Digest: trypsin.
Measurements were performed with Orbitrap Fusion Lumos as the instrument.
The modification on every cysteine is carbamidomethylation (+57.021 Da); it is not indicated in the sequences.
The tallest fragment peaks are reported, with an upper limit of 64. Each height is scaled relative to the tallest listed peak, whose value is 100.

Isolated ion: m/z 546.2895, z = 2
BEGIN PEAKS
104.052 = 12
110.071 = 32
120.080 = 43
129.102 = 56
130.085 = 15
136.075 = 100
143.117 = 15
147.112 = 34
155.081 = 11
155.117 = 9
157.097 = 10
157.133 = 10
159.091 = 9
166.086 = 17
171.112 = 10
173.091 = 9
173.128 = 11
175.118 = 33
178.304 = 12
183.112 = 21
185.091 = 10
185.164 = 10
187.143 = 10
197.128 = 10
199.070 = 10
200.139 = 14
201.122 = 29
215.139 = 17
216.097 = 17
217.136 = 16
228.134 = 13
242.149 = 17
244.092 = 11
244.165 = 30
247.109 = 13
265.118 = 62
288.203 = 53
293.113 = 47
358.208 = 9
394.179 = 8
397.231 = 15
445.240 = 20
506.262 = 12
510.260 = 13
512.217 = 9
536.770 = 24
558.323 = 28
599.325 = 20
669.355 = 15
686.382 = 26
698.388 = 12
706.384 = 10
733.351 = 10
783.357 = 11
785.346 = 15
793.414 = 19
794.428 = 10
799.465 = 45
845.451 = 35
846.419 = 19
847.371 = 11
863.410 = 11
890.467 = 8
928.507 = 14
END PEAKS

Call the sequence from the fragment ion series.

Given a precursor m/z of 546.2895 and a charge of 2+, the neutral mass equals 1090.564 Da.

y-ion ladder, read starting at the C-terminus, from H2O plus a proton (19.018):
y1 147.112: +128.094 = K
y2 244.165: +97.053 = P
y3 358.208: +114.043 = N
y4 445.240: +87.032 = S
y5 558.323: +113.083 = L/I
y6 686.382: +128.059 = Q
y7 799.465: +113.083 = L/I
y8 928.507: +129.042 = E
Step from the last y ion to MH+: 163.06 = Y

With a calculated mass of 1090.566 Da, YELQLSNPK is the matched peptide. The ladders do not distinguish L from I.

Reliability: confident, 99%
Identified fragments:
y1+	147.112
y2+	244.165
y3+	358.208
y4+	445.240
y5+	558.323
y6+	686.382
y7+	799.465
y8+	928.507
b2+	293.113
y1-H2O+	129.102
y1-NH3+	130.085
y6-NH3+	669.355
a2+	265.118
Y immonium	136.075